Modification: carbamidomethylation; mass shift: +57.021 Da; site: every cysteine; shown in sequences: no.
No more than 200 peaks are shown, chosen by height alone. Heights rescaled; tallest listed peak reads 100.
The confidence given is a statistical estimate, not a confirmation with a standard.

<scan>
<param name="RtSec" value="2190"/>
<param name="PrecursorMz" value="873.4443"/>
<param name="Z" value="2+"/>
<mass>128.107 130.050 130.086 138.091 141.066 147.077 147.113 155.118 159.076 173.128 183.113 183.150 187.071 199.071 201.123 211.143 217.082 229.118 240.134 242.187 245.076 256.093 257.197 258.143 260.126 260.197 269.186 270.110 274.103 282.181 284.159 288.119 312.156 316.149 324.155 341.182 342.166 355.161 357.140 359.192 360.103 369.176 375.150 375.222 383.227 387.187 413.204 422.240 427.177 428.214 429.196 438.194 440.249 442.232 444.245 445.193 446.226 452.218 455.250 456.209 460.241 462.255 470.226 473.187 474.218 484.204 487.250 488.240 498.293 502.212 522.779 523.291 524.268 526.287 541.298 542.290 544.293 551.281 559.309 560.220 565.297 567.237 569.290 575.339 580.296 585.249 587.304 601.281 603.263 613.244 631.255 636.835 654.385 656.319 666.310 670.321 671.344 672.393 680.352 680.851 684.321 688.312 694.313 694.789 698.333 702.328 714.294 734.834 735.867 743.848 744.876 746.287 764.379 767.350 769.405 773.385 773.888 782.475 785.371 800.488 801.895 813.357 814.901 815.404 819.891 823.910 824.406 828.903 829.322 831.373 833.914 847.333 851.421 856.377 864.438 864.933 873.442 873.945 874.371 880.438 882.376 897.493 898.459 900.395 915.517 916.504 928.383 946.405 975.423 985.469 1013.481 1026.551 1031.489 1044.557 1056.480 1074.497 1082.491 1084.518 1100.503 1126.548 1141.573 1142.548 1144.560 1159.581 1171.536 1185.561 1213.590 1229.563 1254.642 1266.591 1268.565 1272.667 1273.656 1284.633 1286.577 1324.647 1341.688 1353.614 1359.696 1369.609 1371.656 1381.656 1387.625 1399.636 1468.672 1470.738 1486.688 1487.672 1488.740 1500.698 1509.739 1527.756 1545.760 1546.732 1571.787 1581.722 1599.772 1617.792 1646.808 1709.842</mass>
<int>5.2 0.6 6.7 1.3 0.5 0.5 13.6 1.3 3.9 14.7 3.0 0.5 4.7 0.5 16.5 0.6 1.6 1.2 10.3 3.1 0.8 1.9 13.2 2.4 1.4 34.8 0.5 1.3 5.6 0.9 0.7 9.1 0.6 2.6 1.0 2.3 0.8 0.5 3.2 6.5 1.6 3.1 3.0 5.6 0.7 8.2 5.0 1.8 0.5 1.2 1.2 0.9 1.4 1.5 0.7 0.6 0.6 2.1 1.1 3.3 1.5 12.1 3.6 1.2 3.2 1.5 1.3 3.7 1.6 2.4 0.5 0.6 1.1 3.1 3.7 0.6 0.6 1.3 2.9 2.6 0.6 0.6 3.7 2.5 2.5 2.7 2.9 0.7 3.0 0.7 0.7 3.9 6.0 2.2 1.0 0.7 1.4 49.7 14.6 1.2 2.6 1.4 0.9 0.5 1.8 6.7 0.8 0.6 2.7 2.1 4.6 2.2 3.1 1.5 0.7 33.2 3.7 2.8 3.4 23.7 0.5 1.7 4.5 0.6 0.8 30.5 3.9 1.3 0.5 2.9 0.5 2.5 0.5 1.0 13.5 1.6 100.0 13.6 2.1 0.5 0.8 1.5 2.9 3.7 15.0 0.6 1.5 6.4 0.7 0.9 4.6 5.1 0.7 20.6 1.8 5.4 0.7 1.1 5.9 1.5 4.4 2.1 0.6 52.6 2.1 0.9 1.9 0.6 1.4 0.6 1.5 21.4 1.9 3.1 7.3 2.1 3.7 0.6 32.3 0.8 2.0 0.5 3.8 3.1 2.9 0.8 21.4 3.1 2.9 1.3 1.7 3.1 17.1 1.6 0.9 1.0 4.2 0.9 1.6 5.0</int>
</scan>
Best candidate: VTGESLDEDKPLSDLK - 99%
PTMs: none
Elemental formula: C74H124N18O30
Theoretical neutral mass: 1744.8731 Da
Precursor error: +0.6 ppm
Matched intensity: 82%
Source protein: Actin cytoskeleton-regulatory complex protein SLA1 (SMACR_00471, A0A8S9A407)
Taxon: Sordaria macrospora
Measured neutral mass: 1744.874 Da
Order not shown by the fragments: none
Annotation:
ion	m/z
y1-NH3+	130.086
int. TG-H2O	141.066
y1+	147.113
int. TG	159.076
a2+	173.128
b2-H2O+	183.113
int. PL-CO	183.150
int. GE	187.071
int. ES-H2O	199.071
b2+	201.123
int. PL	211.143
int. ES	217.082
int. LD	229.118
b3-H2O+	240.134
y2-H2O+	242.187
int. DE	245.076
int. GES-H2O	256.093
b3+	258.143
y2+	260.197
int. TGE-H2O	270.110
int. GES	274.103
int. TGE	288.119
int. SLD	316.149
int. DKP	341.182
a4+	359.192
int. DED	360.103
b4-H2O+	369.176
int. TGES	375.150
y3+	375.222
b4+	387.187
int. PLSD	413.204
y4-H2O+	444.245
int. ESLD	445.193
a5+	446.226
b5-H2O+	456.209
y4+	462.255
int. EDKP	470.226
int. LDED	473.187
b5+	474.218
y9++	522.779
int. PLSDL	526.287
a6+	559.309
b6-H2O+	569.290
y5+	575.339
y10++	580.296
b6+	587.304
y11++	636.835
y6-H2O+	654.385
y12-H2O++	671.344
y6+	672.393
y12++	680.352
y12++ M+1	680.851
b7-H2O+	684.321
b7+	702.328
y13-H2O++	735.867
b14++	743.848
y13++	744.876
y14-H2O++	764.379
y14++	773.385
y14++ M+1	773.888
y7-H2O+	782.475
y7+	800.488
b8-H2O+	813.357
y15-H2O++	814.901
y15-H2O++ M+1	815.404
y15++	823.910
y15++ M+1	824.406
b8+	831.373
prec-H2O++	864.438
prec-H2O++ M+1	864.933
prec++	873.442
prec++ M+1	873.945
y8+	915.517
b9-H2O+	928.383
b9+	946.405
y9-H2O+	1026.551
y9+	1044.557
b10-H2O+	1056.480
b10+	1074.497
y10-H2O+	1141.573
y10-NH3+	1142.548
y10+	1159.581
b11+	1171.536
y11+	1272.667
b12+	1284.633
y12-H2O+	1341.688
y12+	1359.696
b13+	1371.656
b14-H2O+	1468.672
y13-H2O+	1470.738
b14+	1486.688
y13+	1488.740
y14-H2O+	1527.756
y14+	1545.760
a15+	1571.787
b15+	1599.772
y15+	1646.808

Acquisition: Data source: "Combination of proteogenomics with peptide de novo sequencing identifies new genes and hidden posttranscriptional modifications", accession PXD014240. The sample was taken from Sordaria macrospora. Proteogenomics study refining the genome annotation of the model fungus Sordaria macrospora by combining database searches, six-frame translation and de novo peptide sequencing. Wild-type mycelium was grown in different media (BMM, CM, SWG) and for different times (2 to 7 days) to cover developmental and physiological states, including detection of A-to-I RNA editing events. Sample details: strain: R19027 (wild type); genotype: wild type; genome: PRJNA391581; material: mycelium; time: 7 days; medium: BMM liquid medium; method: trypsin digestion, pH 8. The peptides result from digestion with trypsin.